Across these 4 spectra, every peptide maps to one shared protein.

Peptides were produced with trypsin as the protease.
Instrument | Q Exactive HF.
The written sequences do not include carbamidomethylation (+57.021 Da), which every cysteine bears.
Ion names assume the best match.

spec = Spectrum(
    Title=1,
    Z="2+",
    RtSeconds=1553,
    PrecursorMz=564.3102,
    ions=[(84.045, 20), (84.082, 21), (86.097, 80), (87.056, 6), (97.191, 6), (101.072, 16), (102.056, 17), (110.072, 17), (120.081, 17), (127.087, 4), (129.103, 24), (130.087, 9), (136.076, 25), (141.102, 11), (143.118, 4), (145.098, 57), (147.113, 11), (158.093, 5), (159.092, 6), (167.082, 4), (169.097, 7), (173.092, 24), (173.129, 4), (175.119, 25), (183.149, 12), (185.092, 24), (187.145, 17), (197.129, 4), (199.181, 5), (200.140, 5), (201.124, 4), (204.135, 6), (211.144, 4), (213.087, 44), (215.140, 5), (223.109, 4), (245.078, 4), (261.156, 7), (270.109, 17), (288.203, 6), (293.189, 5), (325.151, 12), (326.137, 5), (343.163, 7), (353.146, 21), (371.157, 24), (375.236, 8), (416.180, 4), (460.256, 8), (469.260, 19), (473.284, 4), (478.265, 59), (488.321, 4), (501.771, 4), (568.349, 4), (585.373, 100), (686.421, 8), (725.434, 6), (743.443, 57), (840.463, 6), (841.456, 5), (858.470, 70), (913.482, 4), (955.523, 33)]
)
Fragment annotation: 175.119 y1 +R, 288.203 y2 +L, 375.236 y3 +S, 488.321 y4 +I, 585.373 y5 +P, 293.189 y5^2+, 686.421 y6 +T, 743.443 y7 +G, 858.470 y8 +D, 955.523 y9 +P, 478.265 y9^2+, 173.092 b2 +TA, 158.093 y1-NH3, 568.349 y5-NH3, 725.434 y7-H2O, 840.463 y8-H2O, 469.260 y9-H2O^2+, 145.098 a2, 141.102 AP-CO internal, 169.097 AP internal, 173.129 IS-CO internal, 183.149 PI-CO internal, 185.092 PD-CO internal, 201.124 IS internal, 211.144 PI internal, 213.087 PD internal, 270.109 PDG internal, 371.157 PDGT internal, 86.097 imm. L/I
Suggested sequence: TAPDGTPISLR (confident)

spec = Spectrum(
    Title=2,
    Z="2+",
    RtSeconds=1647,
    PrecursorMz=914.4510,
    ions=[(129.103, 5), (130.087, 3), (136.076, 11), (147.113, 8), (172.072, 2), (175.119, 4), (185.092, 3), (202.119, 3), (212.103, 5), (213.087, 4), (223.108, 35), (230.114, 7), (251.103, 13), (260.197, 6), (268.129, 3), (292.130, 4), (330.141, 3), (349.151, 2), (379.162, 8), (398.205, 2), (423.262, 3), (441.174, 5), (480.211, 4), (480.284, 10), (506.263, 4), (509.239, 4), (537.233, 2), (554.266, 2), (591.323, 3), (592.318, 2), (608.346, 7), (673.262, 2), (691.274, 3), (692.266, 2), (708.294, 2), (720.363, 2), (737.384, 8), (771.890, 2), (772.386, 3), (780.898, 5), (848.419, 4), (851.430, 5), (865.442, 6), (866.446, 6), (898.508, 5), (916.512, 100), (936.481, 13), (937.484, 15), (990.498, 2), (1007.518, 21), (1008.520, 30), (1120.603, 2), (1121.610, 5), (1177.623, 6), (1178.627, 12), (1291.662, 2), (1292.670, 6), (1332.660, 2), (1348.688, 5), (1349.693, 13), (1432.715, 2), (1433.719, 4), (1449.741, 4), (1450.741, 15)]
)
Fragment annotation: 147.113 y1 +K, 260.197 y2 +L, 423.262 y3 +Y, 480.284 y4 +G, 608.346 y5 +Q, 737.384 y6 +E, 865.442 y7 +Q, 936.481 y8 +A, 1007.518 y9 +A, 1120.603 y10 +I, 1177.623 y11 +G, 1291.662 y12 +N, 1348.688 y13 +G, 1449.741 y14 +T, 251.103 b2 +SY, 379.162 b3 +Q, 480.211 b4 +T, 537.233 b5 +G, 708.294 b7 +NG, 129.103 y1-H2O, 130.087 y1-NH3, 720.363 y6-NH3, 848.419 y7-NH3, 990.498 y9-NH3, 1432.715 y14-NH3, 691.274 b7-NH3, 223.108 a2, 509.239 a5, 172.072 GN internal, 202.119 QT-CO internal, 212.103 QT-H2O internal, 230.114 QT internal, 292.130 YQ internal, 330.141 TGNG internal, 349.151 QGY internal, 136.076 imm. Y, 866.446 y7 M+1, 937.484 y8 M+1
Suggested sequence: SYQTGNGIAAQEQGYLK (confident)

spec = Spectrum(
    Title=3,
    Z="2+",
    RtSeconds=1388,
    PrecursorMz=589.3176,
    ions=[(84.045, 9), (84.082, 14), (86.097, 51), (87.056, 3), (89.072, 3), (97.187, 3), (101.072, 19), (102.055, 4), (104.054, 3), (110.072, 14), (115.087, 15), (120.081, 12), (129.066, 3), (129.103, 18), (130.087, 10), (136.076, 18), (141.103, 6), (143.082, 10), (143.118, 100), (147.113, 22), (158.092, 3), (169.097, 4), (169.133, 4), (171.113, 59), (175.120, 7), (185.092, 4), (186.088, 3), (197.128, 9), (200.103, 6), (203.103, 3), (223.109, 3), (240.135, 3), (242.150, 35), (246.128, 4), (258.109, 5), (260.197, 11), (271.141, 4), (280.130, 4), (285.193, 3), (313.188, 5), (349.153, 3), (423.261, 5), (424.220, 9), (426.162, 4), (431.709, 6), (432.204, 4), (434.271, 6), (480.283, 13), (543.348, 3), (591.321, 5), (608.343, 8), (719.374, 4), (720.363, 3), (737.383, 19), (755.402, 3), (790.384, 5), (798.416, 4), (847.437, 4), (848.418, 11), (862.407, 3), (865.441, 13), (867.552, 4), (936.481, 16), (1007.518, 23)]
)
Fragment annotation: 147.113 y1 +K, 260.197 y2 +L, 423.261 y3 +Y, 480.283 y4 +G, 608.343 y5 +Q, 737.383 y6 +E, 865.441 y7 +Q, 936.481 y8 +A, 1007.518 y9 +A, 171.113 b2 +GI, 242.150 b3 +A, 313.188 b4 +A, 129.103 y1-H2O, 130.087 y1-NH3, 591.321 y5-NH3, 719.374 y6-H2O, 720.363 y6-NH3, 847.437 y7-H2O, 848.418 y7-NH3, 424.220 b5-NH3, 143.118 a2, 285.193 a4, 115.087 AA-CO internal, 143.082 AA internal, 158.092 QG-CO internal, 186.088 QG internal, 200.103 AQ internal, 258.109 QE internal, 271.141 AAQ internal, 349.153 QGY internal, 84.045 imm. E-H2O, 84.082 imm. K-NH3, 86.097 imm. L/I, 101.072 imm. Q, 102.055 imm. E, 136.076 imm. Y
Suggested sequence: GIAAQEQGYLK (confident)

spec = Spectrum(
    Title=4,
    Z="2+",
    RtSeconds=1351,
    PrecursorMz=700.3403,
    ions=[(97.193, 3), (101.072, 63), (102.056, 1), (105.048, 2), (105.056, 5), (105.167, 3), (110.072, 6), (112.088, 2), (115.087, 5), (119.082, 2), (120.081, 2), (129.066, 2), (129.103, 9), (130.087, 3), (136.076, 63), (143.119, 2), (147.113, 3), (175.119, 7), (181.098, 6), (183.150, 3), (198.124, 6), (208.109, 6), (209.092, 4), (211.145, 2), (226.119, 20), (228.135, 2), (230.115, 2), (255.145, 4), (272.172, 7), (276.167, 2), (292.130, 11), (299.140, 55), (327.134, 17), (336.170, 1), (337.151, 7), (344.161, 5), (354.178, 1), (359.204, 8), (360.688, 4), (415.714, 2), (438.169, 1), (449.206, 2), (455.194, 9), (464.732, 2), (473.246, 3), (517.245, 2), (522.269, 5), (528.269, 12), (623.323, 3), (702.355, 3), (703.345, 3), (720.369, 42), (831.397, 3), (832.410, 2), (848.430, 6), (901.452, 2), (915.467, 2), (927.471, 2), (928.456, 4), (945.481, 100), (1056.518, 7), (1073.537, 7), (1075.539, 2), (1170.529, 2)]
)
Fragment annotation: 175.119 y1 +R, 272.172 y2 +P, 359.204 y3 +S, 522.269 y4 +Y, 720.369 y6 +PT, 360.688 y6^2+, 848.430 y7 +Q, 945.481 y8 +P, 473.246 y8^2+, 1073.537 y9 +Q, 327.134 b2 +YY, 455.194 b3 +Q, 255.145 y2-NH3, 702.355 y6-H2O, 703.345 y6-NH3, 831.397 y7-NH3, 415.714 y7-H2O^2+, 927.471 y8-H2O, 928.456 y8-NH3, 464.732 y8-NH3^2+, 1056.518 y9-NH3, 528.269 y9-H2O^2+, 438.169 b3-NH3, 299.140 a2, 198.124 QP-CO internal, 226.119 QP internal, 292.130 YQ internal, 354.178 QPQ internal, 449.206 PTYS internal, 517.245 YQPQ internal, 101.072 imm. Q, 112.088 imm. R-NH3, 136.076 imm. Y
Suggested sequence: YYQPQPTYSPR (confident)

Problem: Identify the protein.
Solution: Endocuticle structural glycoprotein Abd-2 (Abd-2, A0A222NTA3, Locusta migratoria).

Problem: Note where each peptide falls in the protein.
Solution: YYQPQPTYSPR (23-33), SYQTGNGIAAQEQGYLK (54-70), GIAAQEQGYLK (60-70), TAPDGTPISLR (89-99).

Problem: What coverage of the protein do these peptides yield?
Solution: 39 of its 152 residues (26%).